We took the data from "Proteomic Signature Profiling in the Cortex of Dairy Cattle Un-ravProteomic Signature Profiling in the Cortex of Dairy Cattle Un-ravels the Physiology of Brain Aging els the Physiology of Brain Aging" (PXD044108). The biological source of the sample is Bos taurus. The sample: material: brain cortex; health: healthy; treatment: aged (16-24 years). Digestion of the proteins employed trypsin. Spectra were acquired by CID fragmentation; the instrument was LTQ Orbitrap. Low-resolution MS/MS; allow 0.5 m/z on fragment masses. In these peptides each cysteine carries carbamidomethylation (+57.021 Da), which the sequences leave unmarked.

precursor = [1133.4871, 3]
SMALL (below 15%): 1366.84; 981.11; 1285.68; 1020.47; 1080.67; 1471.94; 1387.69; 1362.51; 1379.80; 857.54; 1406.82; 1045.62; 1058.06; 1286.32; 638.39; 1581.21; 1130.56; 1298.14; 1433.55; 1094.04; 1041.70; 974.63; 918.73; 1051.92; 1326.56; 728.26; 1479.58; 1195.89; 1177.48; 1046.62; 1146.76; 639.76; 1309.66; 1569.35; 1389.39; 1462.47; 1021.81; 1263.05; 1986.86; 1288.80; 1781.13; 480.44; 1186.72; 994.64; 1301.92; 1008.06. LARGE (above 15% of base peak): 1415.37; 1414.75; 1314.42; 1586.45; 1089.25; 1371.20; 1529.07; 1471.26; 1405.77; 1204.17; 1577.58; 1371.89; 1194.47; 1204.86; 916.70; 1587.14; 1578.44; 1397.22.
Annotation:
1020.47  y8+
1194.47  y10+ +SS
1309.66  y11+ +D
1366.84  y12+ +G
1479.58  y13+ +L
916.70  y17++
981.11  y18++ +E
1045.62  y19++ +E
1089.25  y20++ +S
1146.76  y21++ +D
1204.17  y22++ +D
1285.68  y23++ +Y
1371.20  y25++ +NG
1414.75  y26++ +S
1471.26  y27++ +I
1529.07  y28++ +D
1586.45  y29++ +D
1058.06  y29+++
1177.48  y10-NH3+
1405.77  y26-H2O++
857.54  y7+ or y23+++
1314.42  y24++ or b25++
1362.51  y25-NH3++ or y25-H2O++
Possible identities:
#1 LLDDISNGYDDSEEGGHTLGDSSYSYETTEK with an M+1 precursor (prob. 55%)
#2 LLDDISN[Deamidated]GYDDSEEGGHTLGDSSYSYETTEK (prob. 25%)
#3 anything else (prob. 20%)
The extra dalton could be deamidation or an isotope peak.
Neutral mass: 3397.439 Da (M+1 peak)